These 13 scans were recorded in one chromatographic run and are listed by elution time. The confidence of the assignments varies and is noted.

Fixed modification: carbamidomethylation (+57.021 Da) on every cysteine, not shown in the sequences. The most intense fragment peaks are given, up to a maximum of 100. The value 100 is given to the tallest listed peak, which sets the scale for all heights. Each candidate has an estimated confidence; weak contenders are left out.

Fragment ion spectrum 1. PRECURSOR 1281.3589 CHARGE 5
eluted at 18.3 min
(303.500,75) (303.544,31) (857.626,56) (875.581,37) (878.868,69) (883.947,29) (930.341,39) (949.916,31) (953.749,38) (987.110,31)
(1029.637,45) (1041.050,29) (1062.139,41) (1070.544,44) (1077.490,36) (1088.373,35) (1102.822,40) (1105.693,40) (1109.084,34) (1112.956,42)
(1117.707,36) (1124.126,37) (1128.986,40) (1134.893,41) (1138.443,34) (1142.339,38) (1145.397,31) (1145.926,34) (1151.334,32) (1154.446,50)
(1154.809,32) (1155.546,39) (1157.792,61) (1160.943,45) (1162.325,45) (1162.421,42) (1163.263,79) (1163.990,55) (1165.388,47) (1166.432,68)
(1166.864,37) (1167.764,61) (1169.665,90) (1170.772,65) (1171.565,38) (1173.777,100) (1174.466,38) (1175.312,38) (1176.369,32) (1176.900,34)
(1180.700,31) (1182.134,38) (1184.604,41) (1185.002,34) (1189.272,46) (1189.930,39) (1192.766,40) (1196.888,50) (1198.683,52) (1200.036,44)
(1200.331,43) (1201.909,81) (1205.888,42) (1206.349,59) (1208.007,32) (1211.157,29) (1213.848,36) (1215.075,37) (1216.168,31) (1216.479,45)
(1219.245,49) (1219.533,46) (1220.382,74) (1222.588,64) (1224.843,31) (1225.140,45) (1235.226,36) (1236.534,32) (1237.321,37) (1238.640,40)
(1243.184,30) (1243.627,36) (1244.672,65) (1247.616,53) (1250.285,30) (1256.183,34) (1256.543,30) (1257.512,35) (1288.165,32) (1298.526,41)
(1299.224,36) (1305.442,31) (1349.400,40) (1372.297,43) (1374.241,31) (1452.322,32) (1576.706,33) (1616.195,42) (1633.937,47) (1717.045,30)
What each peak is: none
Proposed sequence: no confident match

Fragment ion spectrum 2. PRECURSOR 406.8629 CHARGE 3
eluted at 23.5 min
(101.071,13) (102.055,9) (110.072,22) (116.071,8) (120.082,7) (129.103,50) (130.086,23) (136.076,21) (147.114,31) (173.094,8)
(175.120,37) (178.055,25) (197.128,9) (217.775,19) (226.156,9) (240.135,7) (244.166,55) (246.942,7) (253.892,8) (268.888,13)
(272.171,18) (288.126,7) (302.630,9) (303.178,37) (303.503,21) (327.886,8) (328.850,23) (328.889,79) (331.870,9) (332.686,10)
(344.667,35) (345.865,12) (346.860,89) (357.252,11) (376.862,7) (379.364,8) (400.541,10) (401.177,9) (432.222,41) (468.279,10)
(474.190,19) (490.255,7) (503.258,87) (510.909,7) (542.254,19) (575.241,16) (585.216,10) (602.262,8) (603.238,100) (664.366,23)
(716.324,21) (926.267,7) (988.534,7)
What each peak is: y1 +R = 175.12; y2 +Q = 303.18; y3 +E = 432.22; y4 +A = 503.26; b5 = 603.24; b6 +I = 716.32; a5 = 575.24; int RDE = 401.18; imm(Q) = 101.07; imm(E) = 102.06
Proposed sequence: SDRDEIAEQR
ID confidence: 0.95
Other possibilities: n/a
Mods: none

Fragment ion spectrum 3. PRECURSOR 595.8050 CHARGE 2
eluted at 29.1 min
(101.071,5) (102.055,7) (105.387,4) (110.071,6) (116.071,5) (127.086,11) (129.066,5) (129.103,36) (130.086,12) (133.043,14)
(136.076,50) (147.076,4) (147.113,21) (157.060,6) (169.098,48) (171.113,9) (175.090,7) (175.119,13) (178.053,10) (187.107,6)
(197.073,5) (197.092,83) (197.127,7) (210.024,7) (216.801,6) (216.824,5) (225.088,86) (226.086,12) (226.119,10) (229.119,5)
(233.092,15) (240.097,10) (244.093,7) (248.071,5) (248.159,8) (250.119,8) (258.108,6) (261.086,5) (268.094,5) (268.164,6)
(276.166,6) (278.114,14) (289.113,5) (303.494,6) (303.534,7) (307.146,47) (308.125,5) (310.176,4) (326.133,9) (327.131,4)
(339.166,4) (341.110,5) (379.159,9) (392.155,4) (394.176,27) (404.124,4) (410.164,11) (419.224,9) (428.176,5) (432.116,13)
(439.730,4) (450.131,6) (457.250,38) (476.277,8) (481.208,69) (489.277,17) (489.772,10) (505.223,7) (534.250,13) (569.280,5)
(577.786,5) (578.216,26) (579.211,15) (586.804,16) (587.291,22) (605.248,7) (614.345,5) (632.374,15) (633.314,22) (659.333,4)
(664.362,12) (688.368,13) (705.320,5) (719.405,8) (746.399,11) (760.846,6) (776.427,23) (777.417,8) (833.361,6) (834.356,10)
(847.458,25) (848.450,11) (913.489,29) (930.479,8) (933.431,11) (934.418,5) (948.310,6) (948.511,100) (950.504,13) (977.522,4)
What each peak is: none
Proposed sequence: no confident match

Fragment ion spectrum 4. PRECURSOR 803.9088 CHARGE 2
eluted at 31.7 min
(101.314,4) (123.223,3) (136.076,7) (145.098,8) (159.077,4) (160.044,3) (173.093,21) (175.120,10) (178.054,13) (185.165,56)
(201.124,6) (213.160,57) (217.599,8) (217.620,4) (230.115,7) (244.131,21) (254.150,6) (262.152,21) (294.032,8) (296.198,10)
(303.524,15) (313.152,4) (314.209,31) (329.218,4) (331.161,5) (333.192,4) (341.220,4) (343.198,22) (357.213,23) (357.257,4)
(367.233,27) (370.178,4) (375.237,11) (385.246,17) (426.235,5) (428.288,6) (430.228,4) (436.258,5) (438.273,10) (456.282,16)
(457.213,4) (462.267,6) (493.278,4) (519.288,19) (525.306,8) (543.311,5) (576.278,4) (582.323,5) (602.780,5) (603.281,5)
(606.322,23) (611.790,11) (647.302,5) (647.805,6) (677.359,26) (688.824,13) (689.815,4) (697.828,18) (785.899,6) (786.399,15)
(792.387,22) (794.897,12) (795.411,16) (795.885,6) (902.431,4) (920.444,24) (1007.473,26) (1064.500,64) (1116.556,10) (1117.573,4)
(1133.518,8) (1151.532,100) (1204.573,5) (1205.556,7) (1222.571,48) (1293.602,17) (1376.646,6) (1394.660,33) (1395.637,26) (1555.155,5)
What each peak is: none
Proposed sequence: no confident match

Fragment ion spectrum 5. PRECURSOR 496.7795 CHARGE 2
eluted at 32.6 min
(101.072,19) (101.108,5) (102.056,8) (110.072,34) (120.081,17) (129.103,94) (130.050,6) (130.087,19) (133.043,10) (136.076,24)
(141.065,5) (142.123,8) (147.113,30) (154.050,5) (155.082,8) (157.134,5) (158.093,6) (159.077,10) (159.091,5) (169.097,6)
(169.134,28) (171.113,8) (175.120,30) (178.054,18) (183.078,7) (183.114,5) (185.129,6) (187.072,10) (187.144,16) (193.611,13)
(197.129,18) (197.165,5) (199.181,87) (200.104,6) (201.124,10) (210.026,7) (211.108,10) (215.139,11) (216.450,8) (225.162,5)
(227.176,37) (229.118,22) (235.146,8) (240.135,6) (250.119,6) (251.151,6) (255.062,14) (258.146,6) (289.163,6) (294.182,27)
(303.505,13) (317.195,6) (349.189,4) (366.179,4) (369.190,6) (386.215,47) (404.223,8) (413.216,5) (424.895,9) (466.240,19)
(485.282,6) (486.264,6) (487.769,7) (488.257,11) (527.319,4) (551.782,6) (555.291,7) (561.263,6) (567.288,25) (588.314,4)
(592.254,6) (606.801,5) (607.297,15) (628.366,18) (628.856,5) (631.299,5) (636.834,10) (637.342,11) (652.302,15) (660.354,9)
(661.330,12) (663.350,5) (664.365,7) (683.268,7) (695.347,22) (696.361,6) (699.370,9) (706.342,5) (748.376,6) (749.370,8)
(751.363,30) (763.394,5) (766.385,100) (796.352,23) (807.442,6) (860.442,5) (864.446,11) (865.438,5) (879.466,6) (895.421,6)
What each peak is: y1 +K = 147.11; y2 +F = 294.18; y6 = 652.30; y7 +V = 751.36; y8 +L = 864.45; b5 = 527.32; b7 +GD = 699.37; y1-H2O = 129.10; y1-NH3 = 130.09; b2-NH3 = 225.16; a1 = 101.11; prec-H2O++ = 487.77; prec-NH3++ = 488.26; imm(F) = 120.08
Proposed sequence: KLVADGDFK
ID confidence: 0.90
Other possibilities: n/a
Mods: none

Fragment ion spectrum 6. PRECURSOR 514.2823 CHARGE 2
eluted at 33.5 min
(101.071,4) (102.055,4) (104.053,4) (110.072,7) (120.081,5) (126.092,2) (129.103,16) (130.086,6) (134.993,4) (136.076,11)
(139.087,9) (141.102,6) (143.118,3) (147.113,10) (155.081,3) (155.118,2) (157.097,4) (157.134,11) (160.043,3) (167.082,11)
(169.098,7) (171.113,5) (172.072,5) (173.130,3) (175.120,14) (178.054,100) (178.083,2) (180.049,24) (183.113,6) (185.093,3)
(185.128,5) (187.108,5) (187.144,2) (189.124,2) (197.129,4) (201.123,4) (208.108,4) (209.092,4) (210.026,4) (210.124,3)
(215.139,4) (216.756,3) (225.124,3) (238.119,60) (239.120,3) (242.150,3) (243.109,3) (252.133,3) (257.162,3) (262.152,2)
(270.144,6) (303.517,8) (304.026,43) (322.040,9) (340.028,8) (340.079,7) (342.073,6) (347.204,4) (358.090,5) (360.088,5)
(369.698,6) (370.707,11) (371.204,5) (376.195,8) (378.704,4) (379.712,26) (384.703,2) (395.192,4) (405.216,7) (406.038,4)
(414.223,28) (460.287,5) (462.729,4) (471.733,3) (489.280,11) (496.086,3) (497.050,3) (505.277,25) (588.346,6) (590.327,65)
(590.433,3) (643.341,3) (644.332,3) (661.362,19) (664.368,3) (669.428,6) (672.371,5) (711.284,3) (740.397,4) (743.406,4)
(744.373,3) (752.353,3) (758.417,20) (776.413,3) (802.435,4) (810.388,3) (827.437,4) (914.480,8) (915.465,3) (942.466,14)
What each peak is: y1 +R = 175.12; y3 +TA = 347.20; y4 +I = 460.29; y5 +Q = 588.35; y7 +DV = 802.44; b2-H2O = 208.11; b2-NH3 = 209.09; a1 = 101.07; prec-H2O++ = 505.28
Proposed sequence: QPDVQITAR
ID confidence: 0.60
Other possibilities: other, 0.40

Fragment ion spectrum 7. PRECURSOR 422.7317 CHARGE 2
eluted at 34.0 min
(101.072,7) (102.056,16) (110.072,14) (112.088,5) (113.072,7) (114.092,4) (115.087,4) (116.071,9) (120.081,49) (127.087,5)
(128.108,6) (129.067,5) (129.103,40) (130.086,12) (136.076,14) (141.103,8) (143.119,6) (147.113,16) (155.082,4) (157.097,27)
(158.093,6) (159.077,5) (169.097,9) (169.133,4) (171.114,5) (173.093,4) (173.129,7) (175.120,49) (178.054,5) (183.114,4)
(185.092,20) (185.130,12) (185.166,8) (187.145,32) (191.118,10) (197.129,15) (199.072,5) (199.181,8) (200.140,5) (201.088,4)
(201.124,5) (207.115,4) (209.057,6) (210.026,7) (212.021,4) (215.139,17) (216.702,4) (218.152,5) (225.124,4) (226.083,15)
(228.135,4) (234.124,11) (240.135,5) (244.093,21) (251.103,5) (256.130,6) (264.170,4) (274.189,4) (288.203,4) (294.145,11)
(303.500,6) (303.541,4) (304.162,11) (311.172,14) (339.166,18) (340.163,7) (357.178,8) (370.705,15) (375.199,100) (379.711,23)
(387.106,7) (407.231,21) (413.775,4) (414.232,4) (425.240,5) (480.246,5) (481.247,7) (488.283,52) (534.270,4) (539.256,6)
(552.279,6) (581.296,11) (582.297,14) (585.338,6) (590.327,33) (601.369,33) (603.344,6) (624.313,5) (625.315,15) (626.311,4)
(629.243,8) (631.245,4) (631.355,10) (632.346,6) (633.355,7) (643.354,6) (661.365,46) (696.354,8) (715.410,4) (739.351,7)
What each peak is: none
Proposed sequence: not identified

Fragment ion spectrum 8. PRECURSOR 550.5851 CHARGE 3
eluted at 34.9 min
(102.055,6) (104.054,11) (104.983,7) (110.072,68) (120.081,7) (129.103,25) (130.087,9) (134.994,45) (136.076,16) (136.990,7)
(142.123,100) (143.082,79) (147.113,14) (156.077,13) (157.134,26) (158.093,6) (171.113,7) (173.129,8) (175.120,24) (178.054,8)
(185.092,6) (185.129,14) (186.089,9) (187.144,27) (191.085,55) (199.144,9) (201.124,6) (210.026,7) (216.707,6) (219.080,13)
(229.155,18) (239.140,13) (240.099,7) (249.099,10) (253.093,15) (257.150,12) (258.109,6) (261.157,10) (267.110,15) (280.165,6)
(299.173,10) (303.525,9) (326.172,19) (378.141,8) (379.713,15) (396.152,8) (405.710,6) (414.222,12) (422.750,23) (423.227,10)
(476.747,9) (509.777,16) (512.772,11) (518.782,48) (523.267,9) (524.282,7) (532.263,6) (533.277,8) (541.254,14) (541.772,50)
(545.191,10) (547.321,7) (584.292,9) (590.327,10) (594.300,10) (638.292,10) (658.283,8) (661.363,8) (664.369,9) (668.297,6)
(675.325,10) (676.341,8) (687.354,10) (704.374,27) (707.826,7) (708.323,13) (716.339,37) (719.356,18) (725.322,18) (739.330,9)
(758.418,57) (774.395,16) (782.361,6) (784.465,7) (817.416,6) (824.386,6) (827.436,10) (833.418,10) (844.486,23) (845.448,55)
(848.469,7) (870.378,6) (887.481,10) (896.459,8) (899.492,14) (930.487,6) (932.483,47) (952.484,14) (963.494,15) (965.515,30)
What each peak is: y1 +K = 147.11; y2 +N = 261.16; y5 +YNH = 675.33; y6 +V = 774.40; y7 +I = 887.48; y8++ +H = 512.77; y9++ +Y = 594.30; y11++ +DE = 716.34; b2 +SM = 219.08; y1-H2O = 129.10; y1-NH3 = 130.09; y11-NH3++ = 707.83; a2 = 191.09; imm(E) = 102.06; imm(M) = 104.05; imm(H) = 110.07; imm(Y) = 136.08
Proposed sequence: SMDEYHIVYNHNK
ID confidence: 0.95
Other possibilities: n/a
Mods: none

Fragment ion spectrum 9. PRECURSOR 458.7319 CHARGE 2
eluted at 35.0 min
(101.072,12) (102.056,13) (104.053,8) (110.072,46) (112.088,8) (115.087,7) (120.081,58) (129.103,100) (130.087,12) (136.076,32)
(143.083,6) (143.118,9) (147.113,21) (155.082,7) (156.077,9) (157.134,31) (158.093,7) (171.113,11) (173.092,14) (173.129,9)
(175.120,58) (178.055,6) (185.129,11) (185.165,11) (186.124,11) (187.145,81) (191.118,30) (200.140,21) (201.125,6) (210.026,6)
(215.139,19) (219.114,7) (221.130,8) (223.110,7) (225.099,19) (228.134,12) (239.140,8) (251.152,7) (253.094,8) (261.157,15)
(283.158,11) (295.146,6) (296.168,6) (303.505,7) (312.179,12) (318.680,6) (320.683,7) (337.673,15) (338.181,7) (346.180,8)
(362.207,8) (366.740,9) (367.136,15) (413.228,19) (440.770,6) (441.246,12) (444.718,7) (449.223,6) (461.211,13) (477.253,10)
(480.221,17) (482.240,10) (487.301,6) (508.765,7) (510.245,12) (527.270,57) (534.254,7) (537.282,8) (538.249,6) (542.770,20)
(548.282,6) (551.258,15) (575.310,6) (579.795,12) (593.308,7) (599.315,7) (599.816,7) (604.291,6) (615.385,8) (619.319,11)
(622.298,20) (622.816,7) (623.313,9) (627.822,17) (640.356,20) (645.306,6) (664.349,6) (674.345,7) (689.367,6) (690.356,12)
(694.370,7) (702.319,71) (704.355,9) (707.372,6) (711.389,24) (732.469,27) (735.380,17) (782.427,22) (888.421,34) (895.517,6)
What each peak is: y1 +R = 175.12; y2 +Y = 338.18; y4 +SG = 482.24; y5 +Y = 645.31; y6 +G = 702.32; b2 +TL = 215.14; y1-NH3 = 158.09; a2 = 187.15; imm(R-NH3) = 112.09; imm(Y) = 136.08
Proposed sequence: TLGYSGYR
ID confidence: 0.65
Other possibilities: other, 0.35

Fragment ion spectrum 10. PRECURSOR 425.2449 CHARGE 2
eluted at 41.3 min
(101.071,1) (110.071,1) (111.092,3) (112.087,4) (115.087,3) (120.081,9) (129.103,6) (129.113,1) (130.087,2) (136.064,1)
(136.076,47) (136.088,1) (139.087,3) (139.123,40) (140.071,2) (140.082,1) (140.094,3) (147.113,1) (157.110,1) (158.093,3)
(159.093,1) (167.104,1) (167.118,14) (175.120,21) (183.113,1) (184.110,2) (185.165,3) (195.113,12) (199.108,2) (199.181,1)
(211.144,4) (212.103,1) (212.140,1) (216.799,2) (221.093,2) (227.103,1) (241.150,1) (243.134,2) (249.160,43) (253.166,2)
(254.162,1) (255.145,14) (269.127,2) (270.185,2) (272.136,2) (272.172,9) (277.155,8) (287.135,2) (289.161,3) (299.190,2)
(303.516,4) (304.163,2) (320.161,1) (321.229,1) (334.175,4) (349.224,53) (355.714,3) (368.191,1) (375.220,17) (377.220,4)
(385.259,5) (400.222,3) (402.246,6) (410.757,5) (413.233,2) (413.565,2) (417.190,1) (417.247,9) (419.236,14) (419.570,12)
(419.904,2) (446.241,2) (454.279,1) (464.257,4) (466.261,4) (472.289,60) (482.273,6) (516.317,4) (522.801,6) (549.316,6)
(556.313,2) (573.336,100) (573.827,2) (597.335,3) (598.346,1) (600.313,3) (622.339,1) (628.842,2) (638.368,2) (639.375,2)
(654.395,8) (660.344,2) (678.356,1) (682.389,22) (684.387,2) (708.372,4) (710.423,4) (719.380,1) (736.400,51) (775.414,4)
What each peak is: y1 +R = 175.12; y2 +E = 304.16; y3 +I = 417.25; y4 +V = 516.32; y5 +G = 573.34; b2 +YI = 277.16; b3 +G = 334.18; y1-H2O = 157.11; y1-NH3 = 158.09; y2-NH3 = 287.14; y3-NH3 = 400.22; y5-NH3 = 556.31; a2 = 249.16; imm(R-NH3) = 112.09; imm(R) = 129.11; imm(Y) = 136.08
Proposed sequence: YIGVIER
ID confidence: 0.35
Other possibilities: YLGVIER, 0.35; other, 0.30

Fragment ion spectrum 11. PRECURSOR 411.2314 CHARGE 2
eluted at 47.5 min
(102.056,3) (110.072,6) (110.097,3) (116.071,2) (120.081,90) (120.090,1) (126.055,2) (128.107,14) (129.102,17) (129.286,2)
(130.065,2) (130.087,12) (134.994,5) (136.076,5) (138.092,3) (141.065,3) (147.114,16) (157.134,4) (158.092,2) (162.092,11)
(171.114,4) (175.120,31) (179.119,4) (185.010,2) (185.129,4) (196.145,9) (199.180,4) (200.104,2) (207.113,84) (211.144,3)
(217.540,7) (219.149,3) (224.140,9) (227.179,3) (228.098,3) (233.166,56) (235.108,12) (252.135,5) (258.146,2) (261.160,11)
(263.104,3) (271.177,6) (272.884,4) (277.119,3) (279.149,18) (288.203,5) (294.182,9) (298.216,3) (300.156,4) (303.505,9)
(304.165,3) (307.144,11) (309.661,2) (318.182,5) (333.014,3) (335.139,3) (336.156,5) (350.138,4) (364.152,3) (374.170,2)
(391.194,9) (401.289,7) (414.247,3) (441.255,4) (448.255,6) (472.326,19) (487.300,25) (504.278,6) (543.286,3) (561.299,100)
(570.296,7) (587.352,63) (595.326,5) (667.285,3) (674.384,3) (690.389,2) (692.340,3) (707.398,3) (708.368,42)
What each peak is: y1 +R = 175.12; y2 +E = 304.17; y3 +S = 391.19; y4 +L = 504.28; y5 +G = 561.30; y6 +F = 708.37; b2 +LF = 261.16; b3 +G = 318.18; y1-NH3 = 158.09; y3-NH3 = 374.17; y5-H2O = 543.29; a2 = 233.17; int GL = 171.11; int GLS = 258.15; imm(E) = 102.06; imm(F) = 120.08
Proposed sequence: LFGLSER
ID confidence: 0.90
Other possibilities: n/a
Mods: none

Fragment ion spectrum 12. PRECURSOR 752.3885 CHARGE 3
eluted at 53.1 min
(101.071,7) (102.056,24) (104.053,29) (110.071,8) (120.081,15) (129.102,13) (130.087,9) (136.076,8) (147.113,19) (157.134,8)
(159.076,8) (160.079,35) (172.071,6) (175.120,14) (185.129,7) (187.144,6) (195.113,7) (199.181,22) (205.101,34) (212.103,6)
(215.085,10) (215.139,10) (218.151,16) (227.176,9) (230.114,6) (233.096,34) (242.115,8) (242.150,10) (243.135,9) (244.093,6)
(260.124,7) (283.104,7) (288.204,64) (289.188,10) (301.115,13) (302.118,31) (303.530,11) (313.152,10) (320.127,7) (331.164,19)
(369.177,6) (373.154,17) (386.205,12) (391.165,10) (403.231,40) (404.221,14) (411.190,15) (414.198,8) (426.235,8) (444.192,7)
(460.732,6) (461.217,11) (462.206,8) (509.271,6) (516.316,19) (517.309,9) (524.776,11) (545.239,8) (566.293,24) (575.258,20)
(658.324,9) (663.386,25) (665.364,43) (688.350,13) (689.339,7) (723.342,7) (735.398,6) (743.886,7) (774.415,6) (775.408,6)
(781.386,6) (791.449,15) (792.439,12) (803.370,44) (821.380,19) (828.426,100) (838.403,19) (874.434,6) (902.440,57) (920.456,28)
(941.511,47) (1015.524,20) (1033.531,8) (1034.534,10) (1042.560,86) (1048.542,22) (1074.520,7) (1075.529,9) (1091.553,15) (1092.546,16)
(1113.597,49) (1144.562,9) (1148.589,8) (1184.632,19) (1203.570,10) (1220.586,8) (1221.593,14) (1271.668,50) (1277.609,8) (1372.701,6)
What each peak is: none
Proposed sequence: unidentified

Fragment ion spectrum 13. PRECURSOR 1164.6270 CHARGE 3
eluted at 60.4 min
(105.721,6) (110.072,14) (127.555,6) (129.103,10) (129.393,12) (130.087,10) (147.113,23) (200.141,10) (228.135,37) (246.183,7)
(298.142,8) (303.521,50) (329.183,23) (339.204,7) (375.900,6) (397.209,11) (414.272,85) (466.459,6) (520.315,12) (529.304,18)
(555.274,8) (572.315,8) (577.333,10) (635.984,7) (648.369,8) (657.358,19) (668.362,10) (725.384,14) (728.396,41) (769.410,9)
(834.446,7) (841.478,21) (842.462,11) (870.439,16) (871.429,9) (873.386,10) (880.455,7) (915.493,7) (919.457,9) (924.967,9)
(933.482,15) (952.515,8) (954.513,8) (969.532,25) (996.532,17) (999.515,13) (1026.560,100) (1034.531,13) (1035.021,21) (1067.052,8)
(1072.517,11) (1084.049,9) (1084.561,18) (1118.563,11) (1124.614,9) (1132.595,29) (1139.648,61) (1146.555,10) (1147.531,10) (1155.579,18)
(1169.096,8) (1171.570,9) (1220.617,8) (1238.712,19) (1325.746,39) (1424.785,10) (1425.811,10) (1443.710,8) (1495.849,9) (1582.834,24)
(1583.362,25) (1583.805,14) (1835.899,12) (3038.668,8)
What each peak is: none
Proposed sequence: no reliable match

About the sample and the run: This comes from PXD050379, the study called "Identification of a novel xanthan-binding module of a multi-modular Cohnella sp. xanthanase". The sample was taken from Cohnella sp. A xanthan-degrading Cohnella sp. isolate from spoiled food thickener was grown on LB, glucose mineral medium or xanthan mineral medium. Culture supernatant secretomes (three biological replicates per medium) were compared by label-free proteomics to find xanthan-induced enzymes, leading to the xanthanase CspXan9 and its novel CBM66 xanthan-binding module. Culture supernatants in LDS buffer, short NuPAGE run, in-gel trypsin digestion; nanoLC C18 110 min gradient on Q Exactive HF-X, positive DDA HCD; MaxQuant LFQ. Recorded for this sample: strain: 56 VKM B-36720; genome: JAZDQE000000000; material: culture supernatant (secretome); extract: in-gel tryptic digest. Enzyme: trypsin. The data were collected using HCD fragmentation.